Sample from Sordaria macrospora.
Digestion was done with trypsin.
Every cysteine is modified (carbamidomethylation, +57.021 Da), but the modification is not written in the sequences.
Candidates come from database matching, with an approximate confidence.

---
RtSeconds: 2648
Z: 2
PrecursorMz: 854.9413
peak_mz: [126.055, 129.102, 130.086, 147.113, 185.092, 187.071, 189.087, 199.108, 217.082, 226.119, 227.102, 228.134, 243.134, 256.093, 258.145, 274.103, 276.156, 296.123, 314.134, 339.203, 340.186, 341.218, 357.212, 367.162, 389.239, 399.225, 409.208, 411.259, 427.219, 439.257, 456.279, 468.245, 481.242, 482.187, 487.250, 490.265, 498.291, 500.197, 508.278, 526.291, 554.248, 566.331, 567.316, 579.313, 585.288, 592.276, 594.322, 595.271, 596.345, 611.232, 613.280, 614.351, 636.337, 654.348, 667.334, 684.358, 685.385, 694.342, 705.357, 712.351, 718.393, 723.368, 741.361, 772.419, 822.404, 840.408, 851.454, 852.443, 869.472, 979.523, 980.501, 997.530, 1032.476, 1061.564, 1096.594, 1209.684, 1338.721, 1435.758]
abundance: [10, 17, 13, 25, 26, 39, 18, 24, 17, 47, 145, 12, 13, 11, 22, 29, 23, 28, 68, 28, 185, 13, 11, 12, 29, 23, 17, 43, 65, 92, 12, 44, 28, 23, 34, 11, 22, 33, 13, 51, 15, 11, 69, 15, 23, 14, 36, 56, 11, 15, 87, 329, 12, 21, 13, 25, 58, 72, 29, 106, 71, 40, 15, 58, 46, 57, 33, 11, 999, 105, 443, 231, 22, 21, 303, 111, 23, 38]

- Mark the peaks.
  129.102 y_1-H2O | 130.086 y_1-NH3 | 147.113 y_1 | 185.092 int(SP) | 187.071 b_2 | 189.087 int(ES-CO) | 199.108 int(PE-CO) | 217.082 int(ES) | 226.119 int(QP) | 227.102 int(PE) | 228.134 int(VQ) | 243.134 int(EL) | 256.093 b_3-H2O | 258.145 y_2-H2O | 274.103 b_3 | 276.156 y_2 | 296.123 int(ESP-H2O) | 314.134 int(ESP) | 339.203 int(PQI) | 340.186 int(PEL) | 341.218 int(LVQ) | 389.239 y_3 | 427.219 int(SPEL) | 439.257 int(PELV) | 468.245 int(PQIE) | 481.242 int(PSAPQ) | 482.187 b_5-H2O | 490.265 y_9-H2O²⁺ | 500.197 b_5 | 567.316 int(PELVQ) | 585.288 a_6 | 594.322 int(PSAPQI) | 595.271 b_6-H2O | 596.345 y_5-H2O | 613.280 b_6 | 614.351 y_5 | 684.358 a_7 | 685.385 y_6 | 694.342 b_7-H2O | 712.351 b_7 | 718.393 y_13²⁺ | 772.419 y_7 | 822.404 b_8-H2O | 840.408 b_8 | 851.454 y_8-H2O | 852.443 y_8-NH3 | 869.472 y_8 | 979.523 y_9-H2O | 980.501 y_9-NH3 | 997.530 y_9 | 1096.594 y_10 | 1209.684 y_11 | 1338.721 y_12

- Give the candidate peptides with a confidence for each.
  GESPELVQPSAPQIEK
Assignment confidence: 0.99

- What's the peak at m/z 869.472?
  The peak at m/z 869.472 is the ion y_8, which here means the last 8 residues (PSAPQIEK), charge 1+.

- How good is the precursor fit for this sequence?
  That is an error of +0.1 ppm, since the calculated m/z is 854.9412.

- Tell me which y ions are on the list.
  y1, y2, y3, y5, y6, y7, y8, y9, y10, y11, y12 and y13.